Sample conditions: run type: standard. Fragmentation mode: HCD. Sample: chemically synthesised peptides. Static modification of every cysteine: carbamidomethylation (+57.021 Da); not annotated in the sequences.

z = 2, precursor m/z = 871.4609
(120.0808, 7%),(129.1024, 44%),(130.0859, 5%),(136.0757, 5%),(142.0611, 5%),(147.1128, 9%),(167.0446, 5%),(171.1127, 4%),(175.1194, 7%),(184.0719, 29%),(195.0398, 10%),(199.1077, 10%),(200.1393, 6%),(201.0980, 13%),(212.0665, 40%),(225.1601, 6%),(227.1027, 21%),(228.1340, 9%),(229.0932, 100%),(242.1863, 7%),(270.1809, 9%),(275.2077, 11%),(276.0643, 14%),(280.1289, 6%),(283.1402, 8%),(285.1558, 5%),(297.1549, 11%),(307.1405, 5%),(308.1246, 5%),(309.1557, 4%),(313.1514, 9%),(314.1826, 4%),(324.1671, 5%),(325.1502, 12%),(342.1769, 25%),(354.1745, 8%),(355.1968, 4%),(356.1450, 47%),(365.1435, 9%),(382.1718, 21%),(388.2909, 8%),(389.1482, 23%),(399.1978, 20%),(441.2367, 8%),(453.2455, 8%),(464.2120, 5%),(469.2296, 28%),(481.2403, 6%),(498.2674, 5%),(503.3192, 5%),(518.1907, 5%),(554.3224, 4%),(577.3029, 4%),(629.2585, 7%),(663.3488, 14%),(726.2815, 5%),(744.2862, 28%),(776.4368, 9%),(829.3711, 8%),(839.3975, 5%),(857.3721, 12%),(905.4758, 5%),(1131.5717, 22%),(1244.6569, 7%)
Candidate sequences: {"NNIGVLPEELCDLKK": 0.99}
Modified residues: only the fixed ones | Calculated monoisotopic mass: 1740.9080 Da | Observed mass: 1740.907 Da | Order not shown by the fragments: P7-E8
Fragment assignments: 129.1024 -> y1-H2O | 130.0859 -> y1-NH3 | 147.1128 -> y1 | 171.1127 -> internal-IG | 199.1077 -> internal-PE-CO | 200.1393 -> internal-NI-CO | 201.0980 -> a2 | 212.0665 -> b2-NH3 | 227.1027 -> internal-PE | 228.1340 -> internal-NI | 229.0932 -> b2 | 242.1863 -> internal-LK | 270.1809 -> internal-IGV | 275.2077 -> y2 | 276.0643 -> internal-CD | 285.1558 -> internal-NIG | 314.1826 -> a3 | 324.1671 -> b3-H2O | 325.1502 -> b3-NH3 | 342.1769 -> b3 | 356.1450 -> internal-PEE | 382.1718 -> b4-NH3 | 388.2909 -> y3 | 389.1482 -> internal-LCD | 399.1978 -> b4 | 453.2455 -> y7^2 | 469.2296 -> internal-LPEE | 481.2403 -> b5-NH3 | 498.2674 -> b5 | 503.3192 -> y4 | 518.1907 -> internal-ELCD | 629.2585 -> internal-PEELC | 663.3488 -> y5 | 744.2862 -> internal-PEELCD | 776.4368 -> y6 | 905.4758 -> y7 | 1131.5717 -> y9 | 1244.6569 -> y10